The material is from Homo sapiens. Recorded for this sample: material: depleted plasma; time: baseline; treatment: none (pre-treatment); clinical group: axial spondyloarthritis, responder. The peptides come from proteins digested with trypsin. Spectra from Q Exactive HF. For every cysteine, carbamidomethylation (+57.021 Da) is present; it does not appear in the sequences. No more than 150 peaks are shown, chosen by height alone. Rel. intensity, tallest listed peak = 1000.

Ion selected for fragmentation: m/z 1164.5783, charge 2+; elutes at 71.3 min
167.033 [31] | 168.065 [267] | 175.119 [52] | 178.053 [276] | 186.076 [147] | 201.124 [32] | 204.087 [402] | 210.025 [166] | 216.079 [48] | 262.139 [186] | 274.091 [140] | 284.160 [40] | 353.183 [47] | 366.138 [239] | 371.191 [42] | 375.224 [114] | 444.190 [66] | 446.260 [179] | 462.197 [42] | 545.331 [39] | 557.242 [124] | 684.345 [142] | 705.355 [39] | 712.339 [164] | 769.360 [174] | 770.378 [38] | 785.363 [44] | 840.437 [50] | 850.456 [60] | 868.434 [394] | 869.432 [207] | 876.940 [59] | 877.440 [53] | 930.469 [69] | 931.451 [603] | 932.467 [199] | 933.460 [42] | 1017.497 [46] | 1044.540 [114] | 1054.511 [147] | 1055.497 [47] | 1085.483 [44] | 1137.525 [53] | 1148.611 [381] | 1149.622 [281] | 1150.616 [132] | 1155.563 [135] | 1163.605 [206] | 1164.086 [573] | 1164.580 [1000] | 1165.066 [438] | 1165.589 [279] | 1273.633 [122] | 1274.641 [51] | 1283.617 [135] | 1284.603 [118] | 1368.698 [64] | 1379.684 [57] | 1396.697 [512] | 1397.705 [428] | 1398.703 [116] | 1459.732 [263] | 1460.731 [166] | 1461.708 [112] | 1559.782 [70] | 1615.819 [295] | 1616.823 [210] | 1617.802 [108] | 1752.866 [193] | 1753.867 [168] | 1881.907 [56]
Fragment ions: 931.451 [y8] | 1396.697 [b12] | 1397.705 [b12 iso1] | 868.434 [b8] | 1615.819 [y14] | 1459.732 [y12] | 1616.823 [y14 iso1] | 869.432 [b8 iso1] | 1752.866 [y15] | 262.139 [y2] | 446.260 [y4] | 769.360 [b7] | 1753.867 [y15 iso1] | 1460.731 [y12 iso1] | 712.339 [b6] | 1054.511 [b9] | 684.345 [a6] | 1283.617 [b11] | 1155.563 [b10] | 1273.633 [y11] | 1398.703 [b12 iso2] | 375.224 [y3] | 1044.540 [y9] | 444.190 [b4-H2O] | 1368.698 [a12] | 876.940 [y15++] | 1379.684 [b12-NH3] | 1881.907 [b16] | 877.440 [y15++ iso1] | 1274.641 [y11 iso1] | 840.437 [a8] | 1055.497 [y18-NH3++] | 462.197 [b4] | 284.160 [b3-H2O] | 705.355 [y6] | 545.331 [y5] | 201.124 [b2]
Top candidate: SITCIHGVWTQLPQ[Deamidated]CVAIDK via the M+1 peak (prob. 0.90)
Molecular formula: C102H163N27O31S2 | Monoisotopic mass: 2326.1450 Da | Explained intensity: 48% | Bonds covered: 15 of 19 | From protein: Complement factor H (CFH, P08603) | Protein's organism: Homo sapiens